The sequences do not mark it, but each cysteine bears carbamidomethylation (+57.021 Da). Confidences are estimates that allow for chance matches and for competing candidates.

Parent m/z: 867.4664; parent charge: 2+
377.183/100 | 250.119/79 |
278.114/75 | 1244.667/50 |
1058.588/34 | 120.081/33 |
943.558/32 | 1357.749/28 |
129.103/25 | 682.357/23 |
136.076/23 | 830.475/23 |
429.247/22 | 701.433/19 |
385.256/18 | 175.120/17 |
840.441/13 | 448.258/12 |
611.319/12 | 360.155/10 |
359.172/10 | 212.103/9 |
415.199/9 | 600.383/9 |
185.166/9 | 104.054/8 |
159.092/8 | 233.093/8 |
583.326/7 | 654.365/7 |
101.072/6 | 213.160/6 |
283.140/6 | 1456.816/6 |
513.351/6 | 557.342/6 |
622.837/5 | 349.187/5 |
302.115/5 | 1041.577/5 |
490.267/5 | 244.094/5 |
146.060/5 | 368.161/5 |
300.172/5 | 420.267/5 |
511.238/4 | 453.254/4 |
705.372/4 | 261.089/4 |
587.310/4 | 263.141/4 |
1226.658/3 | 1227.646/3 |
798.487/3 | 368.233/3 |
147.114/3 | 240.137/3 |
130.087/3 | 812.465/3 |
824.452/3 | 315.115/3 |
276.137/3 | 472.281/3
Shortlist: {"NYVIWDIETSKPLR": 0.99}
Modified residues: none
Monoisotopic mass: 1732.9148 Da
Backbone bonds with an ion: 11 of 13
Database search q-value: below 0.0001
Protein match: Eukaryotic translation initiation factor 3 subunit B (prt-1, Q7S464)
Residues: 278-291
Protein's organism: Neurospora crassa
Neutral mass: 1732.918 Da
Marked peaks:
377.183/100 b3 | 250.119/79 a2 |
278.114/75 b2 | 1244.667/50 y10 |
1058.588/34 y9 | 120.081/33 ? |
943.558/32 y8 | 1357.749/28 y11 |
129.103/25 ? | 682.357/23 ? |
136.076/23 Y immonium | 830.475/23 y7 |
429.247/22 ? | 701.433/19 y6 |
385.256/18 y3 | 175.120/17 y1 |
840.441/13 ? | 448.258/12 ? |
611.319/12 ? | 360.155/10 b3-17 |
359.172/10 b3-18 | 212.103/9 ? |
415.199/9 int(IWD) | 600.383/9 y5 |
185.166/9 int(VI-28) | 104.054/8 ? |
159.092/8 W immonium | 233.093/8 ? |
583.326/7 ? | 654.365/7 ? |
101.072/6 ? | 213.160/6 int(VI) |
283.140/6 ? | 1456.816/6 y12 |
513.351/6 y4 | 557.342/6 ? |
622.837/5 y10^2 | 349.187/5 a3 |
302.115/5 int(WD) | 1041.577/5 ? |
490.267/5 b4 | 244.094/5 ? |
146.060/5 ? | 368.161/5 ? |
300.172/5 int(IW) | 420.267/5 ? |
511.238/4 ? | 453.254/4 ? |
705.372/4 ? | 261.089/4 b2-17 |
587.310/4 ? | 263.141/4 int(YV) |
1226.658/3 y10-18 | 1227.646/3 y10-17 |
798.487/3 ? | 368.233/3 y3-17 |
147.114/3 ? | 240.137/3 ? |
130.087/3 ? | 812.465/3 y7-18 |
824.452/3 ? | 315.115/3 ? |
276.137/3 ? | 472.281/3 y8^2

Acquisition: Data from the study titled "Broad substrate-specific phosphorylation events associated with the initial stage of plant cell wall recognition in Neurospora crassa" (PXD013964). The origin of the sample is Neurospora crassa. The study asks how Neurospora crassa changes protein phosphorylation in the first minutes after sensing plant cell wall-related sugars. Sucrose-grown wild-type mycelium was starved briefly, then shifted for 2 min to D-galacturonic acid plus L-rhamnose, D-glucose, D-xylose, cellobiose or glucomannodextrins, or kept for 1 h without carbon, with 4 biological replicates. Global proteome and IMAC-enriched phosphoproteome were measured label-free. Experimental condition: strain: FGSC 2489; genotype: wild type; medium: Vogel's salts, pre-grown on 2% sucrose; treatment: cellobiose; dose: 0.5%; time: 2 minute. Protease used: trypsin. Run on Q Exactive.